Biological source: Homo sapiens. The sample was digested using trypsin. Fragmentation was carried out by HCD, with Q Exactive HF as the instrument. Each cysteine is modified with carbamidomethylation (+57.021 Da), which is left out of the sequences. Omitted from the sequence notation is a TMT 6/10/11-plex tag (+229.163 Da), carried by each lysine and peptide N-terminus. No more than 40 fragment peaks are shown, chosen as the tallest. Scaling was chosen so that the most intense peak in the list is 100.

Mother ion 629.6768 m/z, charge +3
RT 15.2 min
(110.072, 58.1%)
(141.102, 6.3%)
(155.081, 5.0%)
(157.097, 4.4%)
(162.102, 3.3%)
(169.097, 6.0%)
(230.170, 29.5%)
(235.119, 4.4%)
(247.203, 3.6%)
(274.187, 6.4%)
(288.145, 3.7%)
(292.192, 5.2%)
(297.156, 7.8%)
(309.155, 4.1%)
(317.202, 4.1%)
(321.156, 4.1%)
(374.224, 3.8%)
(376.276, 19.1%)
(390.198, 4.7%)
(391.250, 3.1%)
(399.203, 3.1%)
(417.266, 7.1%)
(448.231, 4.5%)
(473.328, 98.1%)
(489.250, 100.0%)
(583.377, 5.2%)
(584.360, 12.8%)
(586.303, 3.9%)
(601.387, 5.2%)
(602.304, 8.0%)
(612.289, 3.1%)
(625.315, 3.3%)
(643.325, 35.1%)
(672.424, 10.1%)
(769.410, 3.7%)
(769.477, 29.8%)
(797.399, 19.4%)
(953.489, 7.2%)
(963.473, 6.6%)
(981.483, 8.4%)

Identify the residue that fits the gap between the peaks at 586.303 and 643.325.
The separation is 57.022, consistent with glycine (G) at residue mass 57.021.

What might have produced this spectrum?
SGDPGPGPSHPAQPK 99%

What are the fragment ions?
immonium H = 110.072, internal PA-CO = 141.102, internal PG = 155.081, internal PA = 169.097, intact tag = 230.170, internal HP = 235.119, internal PAQ = 297.156, internal PGPG = 309.155, b1 = 317.202, b2 = 374.224, y1 = 376.276, y2 = 473.328, b3 = 489.250, y3-H2O = 583.377, y3-NH3 = 584.360, b4 = 586.303, y3 = 601.387, b5-H2O = 625.315, b5 = 643.325, y4 = 672.424, y5 = 769.477, b7 = 797.399, a9 = 953.489, b9-H2O = 963.473, b9 = 981.483

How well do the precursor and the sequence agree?
Expected m/z 629.6757; deviation +1.8 ppm.

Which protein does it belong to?
Proline and serine-rich protein 2 (PROSER2, Q86WR7), residues 235 to 249.

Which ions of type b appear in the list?
b1, b2, b3, b4, b5, b7 and b9.

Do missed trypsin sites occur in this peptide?
No missed cleavages.